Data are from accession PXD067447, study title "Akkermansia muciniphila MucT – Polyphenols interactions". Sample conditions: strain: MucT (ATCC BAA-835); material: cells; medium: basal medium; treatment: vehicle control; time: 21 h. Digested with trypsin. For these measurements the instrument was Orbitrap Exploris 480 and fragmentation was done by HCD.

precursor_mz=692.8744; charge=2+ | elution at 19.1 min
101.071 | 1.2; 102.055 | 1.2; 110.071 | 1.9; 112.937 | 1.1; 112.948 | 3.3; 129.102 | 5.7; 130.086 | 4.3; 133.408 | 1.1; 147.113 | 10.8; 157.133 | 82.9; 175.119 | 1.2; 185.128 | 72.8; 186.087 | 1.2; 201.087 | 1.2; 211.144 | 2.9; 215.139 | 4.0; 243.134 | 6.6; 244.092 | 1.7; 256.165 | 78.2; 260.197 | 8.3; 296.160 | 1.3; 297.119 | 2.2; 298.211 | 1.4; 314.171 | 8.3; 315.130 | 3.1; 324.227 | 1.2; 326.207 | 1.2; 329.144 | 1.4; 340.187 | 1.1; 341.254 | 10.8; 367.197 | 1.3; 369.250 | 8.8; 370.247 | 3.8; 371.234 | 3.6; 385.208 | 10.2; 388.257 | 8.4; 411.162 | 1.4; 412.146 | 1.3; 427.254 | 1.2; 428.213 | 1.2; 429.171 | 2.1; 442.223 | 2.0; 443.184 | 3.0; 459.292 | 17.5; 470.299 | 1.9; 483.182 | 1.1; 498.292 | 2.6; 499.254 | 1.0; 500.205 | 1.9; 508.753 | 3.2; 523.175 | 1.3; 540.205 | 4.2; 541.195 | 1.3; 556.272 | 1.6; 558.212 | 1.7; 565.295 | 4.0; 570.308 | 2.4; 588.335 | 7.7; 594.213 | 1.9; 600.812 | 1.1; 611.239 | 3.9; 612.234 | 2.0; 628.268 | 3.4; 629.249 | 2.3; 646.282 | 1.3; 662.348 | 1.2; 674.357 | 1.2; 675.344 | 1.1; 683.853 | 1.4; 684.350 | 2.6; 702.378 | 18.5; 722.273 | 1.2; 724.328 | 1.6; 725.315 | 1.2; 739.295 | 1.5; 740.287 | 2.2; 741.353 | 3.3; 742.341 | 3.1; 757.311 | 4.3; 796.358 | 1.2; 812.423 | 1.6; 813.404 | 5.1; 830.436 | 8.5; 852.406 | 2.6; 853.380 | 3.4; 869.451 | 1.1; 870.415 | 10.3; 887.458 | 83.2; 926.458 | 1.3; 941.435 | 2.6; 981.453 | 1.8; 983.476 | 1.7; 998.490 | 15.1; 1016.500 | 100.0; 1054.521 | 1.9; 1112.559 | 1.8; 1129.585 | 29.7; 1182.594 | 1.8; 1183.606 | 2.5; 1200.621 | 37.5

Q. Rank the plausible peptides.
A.
1) AIAIEGQNEAQIK: 99%

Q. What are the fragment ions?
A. 101.07 imm(Q) | 102.06 imm(E) | 129.10 y1-H2O+ | 130.09 y1-NH3+ | 147.11 y1+ | 157.13 a2+ | 185.13 b2+ | 186.09 GQ internal | 201.09 EA internal | 215.14 IE-CO internal | 243.13 IE internal | 244.09 NE internal | 256.17 b3+ | 260.20 y2+ | 296.16 AIE-H2O internal | 297.12 EGQ-H2O internal | 298.21 IAI internal | 314.17 AIE internal | 315.13 EGQ internal | 329.14 EAQ internal | 341.25 a4+ | 369.25 b4+ | 370.25 y3-H2O+ | 388.26 y3+ | 427.25 IAIE internal | 428.21 IEGQ internal | 429.17 EGQN internal | 459.29 y4+ | 470.30 a5+ | 498.29 b5+ | 508.75 y9++ | 565.30 y10++ | 588.34 y5+ | 600.81 y11++ | 702.38 y6+ | 812.42 y7-H2O+ | 813.40 y7-NH3+ | 830.44 y7+ | 869.45 y8-H2O+ | 887.46 y8+ | 926.46 b9+ | 998.49 y9-H2O+ | 1016.50 y9+ | 1112.56 y10-NH3+ | 1129.59 y10+ | 1183.61 y11-NH3+ | 1200.62 y11+

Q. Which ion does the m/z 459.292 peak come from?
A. The peak at m/z 459.292 is assigned to y4+, which represents the last 4 residues (AQIK), charge 1+.